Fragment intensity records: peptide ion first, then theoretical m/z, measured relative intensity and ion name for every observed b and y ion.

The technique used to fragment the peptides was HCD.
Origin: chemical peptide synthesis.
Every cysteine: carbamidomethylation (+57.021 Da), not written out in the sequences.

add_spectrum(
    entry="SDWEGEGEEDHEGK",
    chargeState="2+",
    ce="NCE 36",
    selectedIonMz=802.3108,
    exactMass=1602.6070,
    msms=[(147.113, 6, "y1"), (203.066, 18, "b2"), (204.134, 18, "y2"), (333.177, 18, "y3"), (389.146, 31, "b3"), (450.688, 2, "y8²⁺"), (470.236, 56, "y4"), (518.188, 12, "b4"), (575.210, 5, "b5"), (585.263, 21, "y5"), (608.242, 2, "y11²⁺"), (714.305, 22, "y6"), (843.348, 8, "y7"), (900.369, 65, "y8"), (1029.412, 16, "y9"), (1086.433, 100, "y10"), (1215.476, 26, "y11"), (1401.555, 3, "y12")]
)

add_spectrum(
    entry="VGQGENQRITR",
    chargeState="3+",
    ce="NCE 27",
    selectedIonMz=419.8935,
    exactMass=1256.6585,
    msms=[(157.097, 4, "b2"), (175.119, 2, "y1"), (394.230, 3, "y6²⁺"), (458.752, 2, "y7²⁺"), (487.262, 28, "y8²⁺"), (542.281, 3, "b10²⁺"), (551.292, 25, "y9²⁺"), (579.802, 100, "y10²⁺")]
)

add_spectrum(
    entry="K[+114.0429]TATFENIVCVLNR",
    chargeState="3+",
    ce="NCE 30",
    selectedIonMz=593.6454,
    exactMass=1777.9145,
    msms=[(175.119, 4, "y1"), (289.162, 7, "y2"), (331.176, 8, "y5²⁺"), (344.193, 2, "b2"), (380.710, 6, "y6²⁺"), (396.698, 4, "b6²⁺"), (402.246, 15, "y3"), (415.230, 3, "b3"), (453.719, 8, "b7²⁺"), (501.314, 19, "y4"), (510.261, 6, "b8²⁺"), (516.278, 6, "b4"), (661.345, 100, "y5"), (663.346, 15, "b5"), (760.413, 70, "y6"), (792.389, 15, "b6"), (873.497, 5, "y7"), (906.432, 51, "b7"), (987.540, 4, "y8"), (1019.516, 17, "b8"), (1118.584, 2, "b9")]
)

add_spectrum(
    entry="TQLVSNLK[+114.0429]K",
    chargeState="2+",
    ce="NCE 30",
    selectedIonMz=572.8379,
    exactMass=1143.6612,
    msms=[(147.113, 7, "y1"), (230.114, 100, "b2"), (343.198, 34, "b3"), (389.251, 14, "y2"), (442.266, 5, "b4"), (458.285, 1, "y7²⁺"), (502.335, 6, "y3"), (522.314, 1, "y8²⁺"), (616.378, 9, "y4"), (703.410, 65, "y5"), (756.425, 2, "b7"), (802.478, 56, "y6"), (915.562, 79, "y7")]
)

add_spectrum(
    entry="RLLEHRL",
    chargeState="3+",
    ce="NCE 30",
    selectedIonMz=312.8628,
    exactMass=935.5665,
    msms=[(213.135, 30, "y3²⁺"), (270.192, 100, "b2"), (277.656, 1, "y4²⁺"), (288.203, 32, "y2"), (325.193, 2, "b5²⁺"), (334.198, 2, "y5²⁺"), (383.277, 51, "b3"), (403.243, 1, "b6²⁺"), (425.262, 74, "y3"), (512.319, 15, "b4"), (554.305, 29, "y4"), (649.378, 2, "b5"), (667.389, 5, "y5")]
)

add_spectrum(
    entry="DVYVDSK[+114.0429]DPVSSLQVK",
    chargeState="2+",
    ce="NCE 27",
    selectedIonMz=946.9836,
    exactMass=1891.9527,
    msms=[(147.113, 8, "y1"), (215.103, 28, "b2"), (246.181, 14, "y2"), (374.240, 14, "y3"), (378.166, 92, "b3"), (477.234, 21, "b4"), (574.356, 13, "y5"), (651.357, 8, "y11²⁺"), (661.388, 43, "y6"), (708.870, 13, "y12²⁺"), (758.404, 20, "y13²⁺"), (839.936, 29, "y14²⁺"), (857.509, 100, "y8"), (889.470, 11, "y15²⁺"), (921.431, 8, "b7"), (972.536, 58, "y9"), (1036.458, 21, "b8"), (1214.674, 24, "y10"), (1232.579, 9, "b10"), (1301.706, 35, "y11"), (1416.733, 75, "y12"), (1515.801, 17, "y13")]
)

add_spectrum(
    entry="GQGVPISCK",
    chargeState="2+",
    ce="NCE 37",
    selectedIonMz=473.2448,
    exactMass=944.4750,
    msms=[(147.113, 15, "y1"), (186.087, 72, "b2"), (243.109, 66, "b3"), (302.660, 11, "y5²⁺"), (307.143, 38, "y2"), (342.177, 3, "b4"), (394.175, 88, "y3"), (507.260, 13, "y4"), (604.312, 100, "y5"), (703.381, 2, "y6"), (760.402, 10, "y7")]
)

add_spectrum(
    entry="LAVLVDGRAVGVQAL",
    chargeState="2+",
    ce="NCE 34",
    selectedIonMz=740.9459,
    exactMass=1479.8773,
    msms=[(132.102, 25, "y1"), (185.128, 97, "b2"), (203.139, 13, "y2"), (284.197, 100, "b3"), (331.198, 10, "y3"), (397.281, 23, "b4"), (448.272, 2, "b9²⁺"), (496.349, 4, "b5"), (526.317, 3, "b11²⁺"), (813.494, 3, "y8"), (824.499, 8, "b8"), (870.516, 42, "y9"), (895.536, 10, "b9"), (985.543, 69, "y10"), (994.604, 20, "b10"), (1051.626, 25, "b11"), (1084.611, 64, "y11"), (1150.694, 39, "b12"), (1197.695, 44, "y12"), (1278.753, 10, "b13"), (1296.763, 11, "y13"), (1367.801, 3, "y14")]
)

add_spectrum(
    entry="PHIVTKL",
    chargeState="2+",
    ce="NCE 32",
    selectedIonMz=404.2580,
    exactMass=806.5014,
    msms=[(132.102, 17, "y1"), (235.119, 100, "b2"), (260.197, 20, "y2"), (348.203, 22, "b3"), (355.732, 26, "y6²⁺"), (361.245, 15, "y3"), (447.271, 10, "b4"), (460.313, 15, "y4"), (548.319, 6, "b5"), (573.397, 13, "y5"), (676.414, 2, "b6"), (710.456, 7, "y6")]
)